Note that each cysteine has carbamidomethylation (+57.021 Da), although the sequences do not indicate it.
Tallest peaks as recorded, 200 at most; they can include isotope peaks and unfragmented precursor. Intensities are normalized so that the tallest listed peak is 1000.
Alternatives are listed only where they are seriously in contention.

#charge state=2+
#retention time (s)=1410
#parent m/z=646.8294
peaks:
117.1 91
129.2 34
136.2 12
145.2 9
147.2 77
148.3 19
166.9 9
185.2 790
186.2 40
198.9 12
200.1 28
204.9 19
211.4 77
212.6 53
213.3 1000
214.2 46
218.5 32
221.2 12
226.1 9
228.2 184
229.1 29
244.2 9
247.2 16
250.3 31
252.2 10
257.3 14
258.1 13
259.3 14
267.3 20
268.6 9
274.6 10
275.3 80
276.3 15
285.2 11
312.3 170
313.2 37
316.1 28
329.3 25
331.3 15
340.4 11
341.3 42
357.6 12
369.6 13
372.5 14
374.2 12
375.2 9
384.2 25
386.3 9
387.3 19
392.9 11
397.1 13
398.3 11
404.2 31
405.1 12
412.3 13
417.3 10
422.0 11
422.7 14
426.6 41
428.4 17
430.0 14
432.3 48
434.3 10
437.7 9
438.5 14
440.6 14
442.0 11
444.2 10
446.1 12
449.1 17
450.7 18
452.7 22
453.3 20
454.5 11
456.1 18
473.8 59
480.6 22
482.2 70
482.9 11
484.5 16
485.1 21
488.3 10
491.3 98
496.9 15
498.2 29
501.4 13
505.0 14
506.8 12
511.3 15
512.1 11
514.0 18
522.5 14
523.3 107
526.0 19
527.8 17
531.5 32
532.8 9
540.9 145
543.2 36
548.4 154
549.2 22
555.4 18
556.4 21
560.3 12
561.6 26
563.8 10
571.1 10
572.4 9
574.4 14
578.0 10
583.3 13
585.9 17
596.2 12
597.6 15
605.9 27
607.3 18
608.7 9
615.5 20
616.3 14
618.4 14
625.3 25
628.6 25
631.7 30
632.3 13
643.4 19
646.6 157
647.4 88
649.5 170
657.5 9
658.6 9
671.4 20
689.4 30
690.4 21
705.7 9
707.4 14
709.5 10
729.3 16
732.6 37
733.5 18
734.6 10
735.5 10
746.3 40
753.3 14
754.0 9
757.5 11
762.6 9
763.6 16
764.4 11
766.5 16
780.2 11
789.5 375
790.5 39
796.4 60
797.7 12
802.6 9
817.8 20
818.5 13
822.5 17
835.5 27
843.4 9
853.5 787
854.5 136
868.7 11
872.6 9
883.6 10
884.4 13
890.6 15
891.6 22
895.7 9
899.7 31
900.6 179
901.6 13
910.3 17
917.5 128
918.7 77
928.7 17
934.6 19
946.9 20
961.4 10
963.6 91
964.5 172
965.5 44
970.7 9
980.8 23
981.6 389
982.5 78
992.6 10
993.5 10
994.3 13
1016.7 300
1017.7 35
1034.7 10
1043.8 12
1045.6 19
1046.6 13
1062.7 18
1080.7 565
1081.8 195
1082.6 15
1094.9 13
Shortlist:
  VIVQGM(+15.99)TGSEGAK [very high]
Elemental formula: C53H93N15O20S
Error: +0.0 ppm
Intensity explained: 53%
Backbone bonds with an ion: 9 of 12
Protein: Succinate--CoA ligase [ADP-forming] subunit alpha (sucD, Q9RUY2)
Protein positions: 11-23
Precursor neutral mass: 1291.644 Da
Residues the ladder does not order: V1-I2, G8-S9, G11-A12
Labelled peaks:
ion	m/z
y1	147.2
a2	185.2
b2	213.3
y3	275.3
b3	312.3
y4	404.2
y5 or y10++	491.3
y11++	540.9
y6	548.4
y7	649.5
y8	796.4
y9-H2O	835.5
y9	853.5
y9 isotope	854.5
y10-H2O	963.6
y10-NH3	964.5
y10-NH3 isotope	965.5
y10	981.6
y10 isotope	982.5
y11	1080.7
y11 isotope	1081.8

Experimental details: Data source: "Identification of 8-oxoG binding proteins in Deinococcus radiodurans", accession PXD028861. This one is from Deinococcus radiodurans R1 = ATCC 13939 = DSM 20539. Conditions of this sample: strain: R1 (ATCC 13939); material: whole-cell lysate; genotype: wild type; treatment: 8-oxoG-modified RNA bait; medium: TGY; time: harvested at OD600 0.8; extract: RNA affinity pull-down eluate. Peptides were produced with trypsin as the protease. The fragmentation method was HCD. Fragment m/z values are accurate only to about 0.5.